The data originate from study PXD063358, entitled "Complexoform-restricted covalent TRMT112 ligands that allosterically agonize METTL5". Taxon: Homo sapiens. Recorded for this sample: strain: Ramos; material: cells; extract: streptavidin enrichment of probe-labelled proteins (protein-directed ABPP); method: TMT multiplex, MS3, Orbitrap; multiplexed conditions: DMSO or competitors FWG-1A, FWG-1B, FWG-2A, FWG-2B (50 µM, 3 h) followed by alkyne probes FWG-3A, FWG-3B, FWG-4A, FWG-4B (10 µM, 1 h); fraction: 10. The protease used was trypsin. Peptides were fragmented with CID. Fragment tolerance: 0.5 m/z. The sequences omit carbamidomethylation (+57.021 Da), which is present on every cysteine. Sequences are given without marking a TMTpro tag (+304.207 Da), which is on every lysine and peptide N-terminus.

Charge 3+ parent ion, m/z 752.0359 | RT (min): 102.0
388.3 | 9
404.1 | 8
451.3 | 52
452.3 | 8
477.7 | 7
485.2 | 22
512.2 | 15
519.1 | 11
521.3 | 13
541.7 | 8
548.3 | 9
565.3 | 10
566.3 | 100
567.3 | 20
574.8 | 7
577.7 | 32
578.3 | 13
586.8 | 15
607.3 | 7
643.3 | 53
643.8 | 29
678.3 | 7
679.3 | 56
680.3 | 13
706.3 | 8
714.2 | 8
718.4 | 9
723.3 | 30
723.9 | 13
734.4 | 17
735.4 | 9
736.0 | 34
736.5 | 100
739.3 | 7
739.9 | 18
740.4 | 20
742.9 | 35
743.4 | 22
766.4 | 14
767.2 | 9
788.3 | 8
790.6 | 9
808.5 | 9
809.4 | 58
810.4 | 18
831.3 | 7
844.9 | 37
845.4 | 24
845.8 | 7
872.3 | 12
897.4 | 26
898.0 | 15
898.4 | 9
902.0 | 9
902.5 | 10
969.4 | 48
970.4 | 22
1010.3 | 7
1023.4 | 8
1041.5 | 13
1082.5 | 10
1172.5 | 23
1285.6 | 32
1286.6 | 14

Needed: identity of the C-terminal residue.
Residue: lysine (K).

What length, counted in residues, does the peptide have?
It has 15 residues.

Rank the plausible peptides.
GM(ox)GLSMGSMICGWDK (0.90); alternatively GMGLSM(ox)GSMICGWDK (0.10)
The doubt is over which residue is modified.

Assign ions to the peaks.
[(566.3, "y2 or b3"), (809.4, "y4"), (679.3, "b4 or y9²⁺"), (643.3, "b10²⁺"), (451.3, "y1"), (969.4, "y5"), (844.9, "y12²⁺ or b13²⁺"), (742.9, "b12-H2O²⁺"), (577.7, "b9-H2O²⁺"), (1285.6, "b10"), (723.3, "b11²⁺"), (897.4, "b6"), (1172.5, "b9"), (485.2, "y5²⁺"), (970.4, "y5 iso1"), (810.4, "y4 iso1"), (734.4, "y3-H2O"), (586.8, "b9²⁺"), (512.2, "b8-H2O²⁺"), (1286.6, "b10 iso1"), (766.4, "b5"), (1041.5, "b8"), (521.3, "b8²⁺"), (902.5, "b14²⁺"), (1082.5, "y6"), (767.2, "b5 iso1"), (548.3, "y2-H2O or b3-H2O"), (788.3, "y11²⁺"), (452.3, "y1 iso1"), (1023.4, "b8-H2O"), (541.7, "y6²⁺"), (477.7, "b7²⁺"), (607.3, "y7²⁺")]

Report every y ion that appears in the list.
y1, y4, y5, y6, y7 and y11.

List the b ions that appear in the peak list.
b5, b6, b7, b8, b9, b10, b11 and b14.

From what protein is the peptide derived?
Proteasome subunit beta type-8 (PSMB8, P28062), residues 164 to 178.